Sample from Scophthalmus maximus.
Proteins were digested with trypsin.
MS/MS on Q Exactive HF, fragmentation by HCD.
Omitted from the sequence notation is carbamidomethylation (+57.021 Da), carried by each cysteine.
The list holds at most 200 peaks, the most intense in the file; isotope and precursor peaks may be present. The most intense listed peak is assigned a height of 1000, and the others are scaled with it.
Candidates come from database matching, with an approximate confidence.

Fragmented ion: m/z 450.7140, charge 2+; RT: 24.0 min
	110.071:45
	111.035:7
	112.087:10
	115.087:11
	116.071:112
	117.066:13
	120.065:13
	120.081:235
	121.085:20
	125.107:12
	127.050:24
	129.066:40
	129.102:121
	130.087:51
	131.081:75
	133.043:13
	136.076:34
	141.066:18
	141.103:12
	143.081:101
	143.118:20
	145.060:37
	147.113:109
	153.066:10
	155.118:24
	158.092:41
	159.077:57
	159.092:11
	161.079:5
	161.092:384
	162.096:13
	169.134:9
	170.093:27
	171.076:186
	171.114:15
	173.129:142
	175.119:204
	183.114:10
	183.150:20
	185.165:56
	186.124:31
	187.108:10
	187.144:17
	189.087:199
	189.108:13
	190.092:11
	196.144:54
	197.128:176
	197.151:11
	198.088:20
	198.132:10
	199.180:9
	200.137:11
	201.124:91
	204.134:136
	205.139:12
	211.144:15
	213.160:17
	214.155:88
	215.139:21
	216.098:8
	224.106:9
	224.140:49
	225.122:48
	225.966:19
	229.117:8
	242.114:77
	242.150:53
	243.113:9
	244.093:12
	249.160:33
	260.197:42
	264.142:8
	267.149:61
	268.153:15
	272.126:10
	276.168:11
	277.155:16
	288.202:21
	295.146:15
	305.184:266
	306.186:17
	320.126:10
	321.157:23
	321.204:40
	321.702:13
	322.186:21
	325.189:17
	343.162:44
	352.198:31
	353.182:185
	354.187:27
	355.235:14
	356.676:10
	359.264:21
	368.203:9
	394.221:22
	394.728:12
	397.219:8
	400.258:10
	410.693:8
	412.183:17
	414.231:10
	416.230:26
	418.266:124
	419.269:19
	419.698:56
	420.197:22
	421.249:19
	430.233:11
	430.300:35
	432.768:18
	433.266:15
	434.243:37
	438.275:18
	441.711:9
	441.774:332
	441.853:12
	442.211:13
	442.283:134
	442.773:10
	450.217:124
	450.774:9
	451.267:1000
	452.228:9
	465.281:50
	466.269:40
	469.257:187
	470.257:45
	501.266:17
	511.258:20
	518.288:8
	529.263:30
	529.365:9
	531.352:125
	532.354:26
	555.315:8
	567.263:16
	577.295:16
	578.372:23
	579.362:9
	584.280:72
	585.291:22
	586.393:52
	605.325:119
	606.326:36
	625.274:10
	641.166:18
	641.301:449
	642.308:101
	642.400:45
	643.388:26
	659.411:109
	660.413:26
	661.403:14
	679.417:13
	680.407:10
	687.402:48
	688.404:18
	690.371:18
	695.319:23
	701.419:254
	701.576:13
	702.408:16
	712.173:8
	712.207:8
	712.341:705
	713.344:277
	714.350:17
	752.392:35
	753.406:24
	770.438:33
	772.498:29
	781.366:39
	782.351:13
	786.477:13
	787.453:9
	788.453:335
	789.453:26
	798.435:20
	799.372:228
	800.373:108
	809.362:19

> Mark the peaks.
175.119 -> y1+, 322.186 -> y2+, 469.257 -> y3+, 584.280 -> y4+, 641.301 -> y5+, 321.157 -> y5++, 712.341 -> y6+, 356.676 -> y6++, 799.372 -> y7+, 189.087 -> b2+, 158.092 -> y1-NH3+, 567.263 -> y4-NH3+, 695.319 -> y6-NH3+, 781.366 -> y7-H2O+, 782.351 -> y7-NH3+, 171.076 -> b2-H2O+, 242.114 -> b3-H2O+, 161.092 -> a2+, 441.711 -> prec-H2O++, 198.088 -> internal-SAG-H2O, 216.098 -> internal-SAG, 244.093 -> internal-AGD, 320.126 -> internal-GDF, 112.087 -> immonium R-NH3, 120.081 -> immonium F, 121.085 -> immonium F M+1, 162.096 -> a2+ M+1, 190.092 -> b2+ M+1, 470.257 -> y3+ M+1, 642.308 -> y5+ M+1, 713.344 -> y6+ M+1, 714.350 -> y6+ M+2, 800.373 -> y7+ M+1

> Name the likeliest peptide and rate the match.
1. TSAGDFFR, almost certain, 99%

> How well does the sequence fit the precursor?
Calculated m/z: 450.7141; error: -0.3 ppm.